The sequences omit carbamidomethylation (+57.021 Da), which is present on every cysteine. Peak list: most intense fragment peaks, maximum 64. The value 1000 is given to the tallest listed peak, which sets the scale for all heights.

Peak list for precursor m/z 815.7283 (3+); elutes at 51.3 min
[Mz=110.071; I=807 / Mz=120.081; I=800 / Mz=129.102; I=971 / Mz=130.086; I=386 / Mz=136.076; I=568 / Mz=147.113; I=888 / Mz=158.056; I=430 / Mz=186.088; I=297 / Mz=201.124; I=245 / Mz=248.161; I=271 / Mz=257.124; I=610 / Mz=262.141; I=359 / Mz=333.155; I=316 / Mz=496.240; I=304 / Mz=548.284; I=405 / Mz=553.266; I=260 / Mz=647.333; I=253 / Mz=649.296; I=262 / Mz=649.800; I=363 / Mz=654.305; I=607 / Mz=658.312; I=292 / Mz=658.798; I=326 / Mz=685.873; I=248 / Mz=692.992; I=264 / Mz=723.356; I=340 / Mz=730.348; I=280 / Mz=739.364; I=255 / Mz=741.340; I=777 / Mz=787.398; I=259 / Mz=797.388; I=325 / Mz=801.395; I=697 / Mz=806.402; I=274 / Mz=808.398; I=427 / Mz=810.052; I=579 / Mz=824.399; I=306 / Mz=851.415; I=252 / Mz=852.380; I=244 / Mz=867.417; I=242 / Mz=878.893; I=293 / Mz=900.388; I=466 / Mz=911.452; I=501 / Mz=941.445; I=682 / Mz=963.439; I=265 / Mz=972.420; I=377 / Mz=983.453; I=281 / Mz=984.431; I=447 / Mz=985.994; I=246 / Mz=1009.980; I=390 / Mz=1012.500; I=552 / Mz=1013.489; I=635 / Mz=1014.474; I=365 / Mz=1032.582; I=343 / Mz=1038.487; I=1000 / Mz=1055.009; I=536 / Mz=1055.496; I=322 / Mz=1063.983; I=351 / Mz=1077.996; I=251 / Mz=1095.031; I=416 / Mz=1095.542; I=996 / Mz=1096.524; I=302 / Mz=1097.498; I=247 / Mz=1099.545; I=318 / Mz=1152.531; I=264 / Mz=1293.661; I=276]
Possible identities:
  (carb)-NVLGHMQQGGSPTPFDRNFATK (0.35)
Fragment assignments:
[Mz=110.071; I=807; annotation=H immonium / Mz=120.081; I=800; annotation=F immonium / Mz=129.102; I=971; annotation=y1-H2O+ / Mz=130.086; I=386; annotation=y1-NH3+ / Mz=136.076; I=568; annotation=unassigned / Mz=147.113; I=888; annotation=y1+ / Mz=158.056; I=430; annotation=b1+ / Mz=186.088; I=297; annotation=internal QG / Mz=201.124; I=245; annotation=unassigned / Mz=248.161; I=271; annotation=y2+ / Mz=257.124; I=610; annotation=b2+ / Mz=262.141; I=359; annotation=unassigned / Mz=333.155; I=316; annotation=internal NFA / Mz=496.240; I=304; annotation=unassigned / Mz=548.284; I=405; annotation=y9++ / Mz=553.266; I=260; annotation=unassigned / Mz=647.333; I=253; annotation=y11++ / Mz=649.296; I=262; annotation=unassigned / Mz=649.800; I=363; annotation=unassigned / Mz=654.305; I=607; annotation=unassigned / Mz=658.312; I=292; annotation=unassigned / Mz=658.798; I=326; annotation=unassigned / Mz=685.873; I=248; annotation=unassigned / Mz=692.992; I=264; annotation=unassigned / Mz=723.356; I=340; annotation=unassigned / Mz=730.348; I=280; annotation=unassigned / Mz=739.364; I=255; annotation=y14-NH3++ / Mz=741.340; I=777; annotation=unassigned / Mz=787.398; I=259; annotation=unassigned / Mz=797.388; I=325; annotation=unassigned / Mz=801.395; I=697; annotation=unassigned / Mz=806.402; I=274; annotation=unassigned / Mz=808.398; I=427; annotation=unassigned / Mz=810.052; I=579; annotation=prec-NH3+++ / Mz=824.399; I=306; annotation=unassigned / Mz=851.415; I=252; annotation=unassigned / Mz=852.380; I=244; annotation=unassigned / Mz=867.417; I=242; annotation=y16-NH3++ / Mz=878.893; I=293; annotation=unassigned / Mz=900.388; I=466; annotation=unassigned / Mz=911.452; I=501; annotation=unassigned / Mz=941.445; I=682; annotation=y17++ / Mz=963.439; I=265; annotation=unassigned / Mz=972.420; I=377; annotation=unassigned / Mz=983.453; I=281; annotation=unassigned / Mz=984.431; I=447; annotation=unassigned / Mz=985.994; I=246; annotation=unassigned / Mz=1009.980; I=390; annotation=y18++ / Mz=1012.500; I=552; annotation=unassigned / Mz=1013.489; I=635; annotation=unassigned / Mz=1014.474; I=365; annotation=unassigned / Mz=1032.582; I=343; annotation=unassigned / Mz=1038.487; I=1000; annotation=y19++ / Mz=1055.009; I=536; annotation=unassigned / Mz=1055.496; I=322; annotation=unassigned / Mz=1063.983; I=351; annotation=b19++ / Mz=1077.996; I=251; annotation=unassigned / Mz=1095.031; I=416; annotation=y20++ / Mz=1095.542; I=996; annotation=unassigned / Mz=1096.524; I=302; annotation=unassigned / Mz=1097.498; I=247; annotation=unassigned / Mz=1099.545; I=318; annotation=unassigned / Mz=1152.531; I=264; annotation=b11+ / Mz=1293.661; I=276; annotation=y11+]

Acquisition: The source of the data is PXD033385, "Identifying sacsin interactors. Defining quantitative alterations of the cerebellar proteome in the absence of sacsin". The study covers Homo sapiens and Mus musculus. The proteins were cleaved with trypsin. Frag. method: HCD.